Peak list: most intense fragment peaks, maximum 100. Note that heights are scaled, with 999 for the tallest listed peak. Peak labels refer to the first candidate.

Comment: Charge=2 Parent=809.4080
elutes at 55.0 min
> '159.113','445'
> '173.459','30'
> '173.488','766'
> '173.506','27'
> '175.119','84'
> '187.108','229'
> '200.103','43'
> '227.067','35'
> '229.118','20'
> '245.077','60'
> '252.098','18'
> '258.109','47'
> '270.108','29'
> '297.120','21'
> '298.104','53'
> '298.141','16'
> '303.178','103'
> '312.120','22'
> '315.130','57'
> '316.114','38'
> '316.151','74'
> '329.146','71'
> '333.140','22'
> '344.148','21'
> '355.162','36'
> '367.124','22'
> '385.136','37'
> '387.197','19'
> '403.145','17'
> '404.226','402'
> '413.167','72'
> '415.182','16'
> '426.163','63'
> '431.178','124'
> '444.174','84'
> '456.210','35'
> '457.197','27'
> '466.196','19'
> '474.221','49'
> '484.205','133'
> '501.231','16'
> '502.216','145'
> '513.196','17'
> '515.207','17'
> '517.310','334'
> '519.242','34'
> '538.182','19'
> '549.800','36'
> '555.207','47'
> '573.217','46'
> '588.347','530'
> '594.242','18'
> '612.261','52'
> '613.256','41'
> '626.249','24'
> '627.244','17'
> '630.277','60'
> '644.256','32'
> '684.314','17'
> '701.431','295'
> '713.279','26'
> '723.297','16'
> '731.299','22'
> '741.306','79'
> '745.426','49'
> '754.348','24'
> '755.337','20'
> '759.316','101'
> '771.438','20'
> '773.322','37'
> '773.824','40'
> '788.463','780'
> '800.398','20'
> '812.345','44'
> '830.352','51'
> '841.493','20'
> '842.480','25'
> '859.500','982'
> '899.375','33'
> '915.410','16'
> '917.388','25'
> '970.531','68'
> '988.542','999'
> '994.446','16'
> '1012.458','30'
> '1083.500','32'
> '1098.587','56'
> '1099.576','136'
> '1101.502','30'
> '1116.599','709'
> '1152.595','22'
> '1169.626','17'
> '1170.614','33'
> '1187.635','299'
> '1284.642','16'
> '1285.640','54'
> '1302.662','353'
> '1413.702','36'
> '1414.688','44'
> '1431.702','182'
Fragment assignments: {"y(1)": 175.12, "y(2)": 303.18, "y(3)": 404.23, "y(4)": 517.31, "y(5)": 588.35, "y(6)": 701.43, "y(7)": 788.46, "y(8)": 859.50, "y(9)": 988.54, "y(10)": 1116.60, "y(11)": 1187.64, "y(12)": 1302.66, "y(13)": 1431.70, "b(2)": 187.11, "b(3)": 316.15, "b(4)": 431.18, "b(5)": 502.22, "b(6)": 630.28, "b(7)": 759.32, "b(8)": 830.35, "b(9)": 917.39, "b(11)": 1101.50, "y(3)-NH3": 387.20, "y(7)-NH3": 771.44, "y(8)-H2O": 841.49, "y(8)-NH3": 842.48, "y(9)-H2O": 970.53, "y(10)-H2O": 1098.59, "y(10)-NH3": 1099.58, "y(10)-H2O²⁺": 549.80, "y(11)-H2O": 1169.63, "y(11)-NH3": 1170.61, "y(12)-NH3": 1285.64, "y(13)-H2O": 1413.70, "y(13)-NH3": 1414.69, "b(3)-H2O": 298.14, "b(4)-H2O": 413.17, "b(5)-H2O": 484.21, "b(6)-H2O": 612.26, "b(7)-H2O": 741.31, "b(8)-H2O": 812.35, "b(9)-H2O": 899.38, "b(10)-H2O": 1012.46, "b(11)-H2O": 1083.50, "a(2)": 159.11, "a(5)": 474.22, "p-H2O²⁺": 800.40, "internal AQ": 200.10, "internal ED-H2O": 227.07, "internal VE": 229.12, "internal ED": 245.08, "internal QE": 258.11, "internal EDA-H2O": 298.10, "internal DAQ": 315.13, "internal EDA": 316.11, "internal AQE": 329.15, "internal VED": 344.15, "internal VEDA": 415.18, "internal EDAQ": 444.17}
Hits:
  SVEDAQEASLALTQR, secure
Modified residues: none
Elemental formula: C66H112N20O27
Monoisotopic mass: 1616.8006 Da
Matched intensity: 83%
Cleavages seen: 13 of 14
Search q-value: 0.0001
Neutral mass: 1616.801 Da

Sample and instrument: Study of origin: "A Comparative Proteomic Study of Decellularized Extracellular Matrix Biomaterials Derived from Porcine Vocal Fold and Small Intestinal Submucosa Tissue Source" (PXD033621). Sample from Sus scrofa. Experimental condition: material: small intestinal submucosa; treatment: decellularized (commercial). Peptides were produced with trypsin as the protease. Instrument = Orbitrap Fusion.